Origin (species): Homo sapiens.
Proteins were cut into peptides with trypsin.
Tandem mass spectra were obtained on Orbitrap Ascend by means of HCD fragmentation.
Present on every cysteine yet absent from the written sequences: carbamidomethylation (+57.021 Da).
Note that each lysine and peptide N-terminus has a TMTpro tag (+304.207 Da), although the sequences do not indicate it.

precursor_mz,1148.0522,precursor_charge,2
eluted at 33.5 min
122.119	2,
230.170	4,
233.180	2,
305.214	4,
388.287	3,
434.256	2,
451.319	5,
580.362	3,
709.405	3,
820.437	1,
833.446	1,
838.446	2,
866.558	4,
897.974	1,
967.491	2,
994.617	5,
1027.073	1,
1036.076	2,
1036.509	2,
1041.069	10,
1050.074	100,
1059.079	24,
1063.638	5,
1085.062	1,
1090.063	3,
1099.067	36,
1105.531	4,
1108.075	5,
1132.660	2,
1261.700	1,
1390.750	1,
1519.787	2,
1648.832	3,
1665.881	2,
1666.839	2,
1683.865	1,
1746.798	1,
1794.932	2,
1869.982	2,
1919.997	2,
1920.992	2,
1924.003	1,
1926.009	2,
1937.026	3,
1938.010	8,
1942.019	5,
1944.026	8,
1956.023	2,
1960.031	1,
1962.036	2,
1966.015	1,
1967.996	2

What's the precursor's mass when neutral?
The value is 2294.090 Da, the product of (m/z − 1.00728) and 2.

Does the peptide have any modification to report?
Yes. Modification entry: phosphorylation on S4 and phosphorylation on S5.

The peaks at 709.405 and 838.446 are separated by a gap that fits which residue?
The separation is 129.041, consistent with glutamate (E) at residue mass 129.043.

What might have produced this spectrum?
EKQS(ph)S(ph)EEEEK (0.99)

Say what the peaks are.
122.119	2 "unknown",
230.170	4 "unknown",
233.180	2 "unknown",
305.214	4 "tag ion",
388.287	3 "unknown",
434.256	2 "b1",
451.319	5 "y1",
580.362	3 "y2",
709.405	3 "y3",
820.437	1 "y4-H2O",
833.446	1 "unknown",
838.446	2 "y4",
866.558	4 "b2",
897.974	1 "unknown",
967.491	2 "y5",
994.617	5 "b3",
1027.073	1 "unknown",
1036.076	2 "unknown",
1036.509	2 "y6-H3PO4",
1041.069	10 "unknown",
1050.074	100 "unknown",
1059.079	24 "unknown",
1063.638	5 "b4-H3PO4",
1085.062	1 "unknown",
1090.063	3 "unknown",
1099.067	36 "parent-H3PO4²⁺",
1105.531	4 "unknown",
1108.075	5 "unknown",
1132.660	2 "unknown",
1261.700	1 "unknown",
1390.750	1 "unknown",
1519.787	2 "unknown",
1648.832	3 "unknown",
1665.881	2 "unknown",
1666.839	2 "unknown",
1683.865	1 "unknown",
1746.798	1 "b9-H3PO4",
1794.932	2 "unknown",
1869.982	2 "unknown",
1919.997	2 "unknown",
1920.992	2 "unknown",
1924.003	1 "unknown",
1926.009	2 "unknown",
1937.026	3 "unknown",
1938.010	8 "unknown",
1942.019	5 "unknown",
1944.026	8 "unknown",
1956.023	2 "unknown",
1960.031	1 "unknown",
1962.036	2 "unknown",
1966.015	1 "unknown",
1967.996	2 "unknown"

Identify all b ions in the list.
b1, b2 and b3.